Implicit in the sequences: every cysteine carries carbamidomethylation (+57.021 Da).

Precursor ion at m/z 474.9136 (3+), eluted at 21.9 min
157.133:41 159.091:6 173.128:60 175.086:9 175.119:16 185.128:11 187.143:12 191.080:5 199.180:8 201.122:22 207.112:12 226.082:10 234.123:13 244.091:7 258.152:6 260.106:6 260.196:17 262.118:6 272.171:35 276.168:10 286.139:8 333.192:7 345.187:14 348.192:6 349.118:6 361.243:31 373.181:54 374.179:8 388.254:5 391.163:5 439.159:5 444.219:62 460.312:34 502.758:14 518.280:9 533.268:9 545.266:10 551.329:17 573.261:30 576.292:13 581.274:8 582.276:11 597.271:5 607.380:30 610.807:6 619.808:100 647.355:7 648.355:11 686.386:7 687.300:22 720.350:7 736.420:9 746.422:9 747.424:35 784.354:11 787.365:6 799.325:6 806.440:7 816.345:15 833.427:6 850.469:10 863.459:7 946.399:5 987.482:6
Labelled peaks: 157.133 a2, 175.119 y1, 185.128 b2, 345.187 y6^2+, 348.192 internal ISF, 502.758 y9^2+, 533.268 y5, 576.292 y10^2+, 610.807 y11-H2O^2+, 619.808 y11^2+, 787.365 y7-NH3, 987.482 y9-NH3
Proposed peptide: AISFSIDRPSSSR (prob. 90%)
Molecular formula: C60H99N19O21 | Calculated mass: 1421.7263 Da | Error: -5.1 ppm | Intensity explained: 24% | Cleavages seen: 6 of 12 | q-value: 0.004 | Stretches of unproven order: A1-I2, S5-D7, P9-S12

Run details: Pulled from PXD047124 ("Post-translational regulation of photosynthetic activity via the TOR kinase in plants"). The sample analysed here came from Nicotiana benthamiana. Experimental condition: material: leaf; treatment: biotin labelling; time: 2 h; extract: streptavidin enrichment of biotinylated proteins. Digest: trypsin. Instrument: Q Exactive (fragmentation by HCD).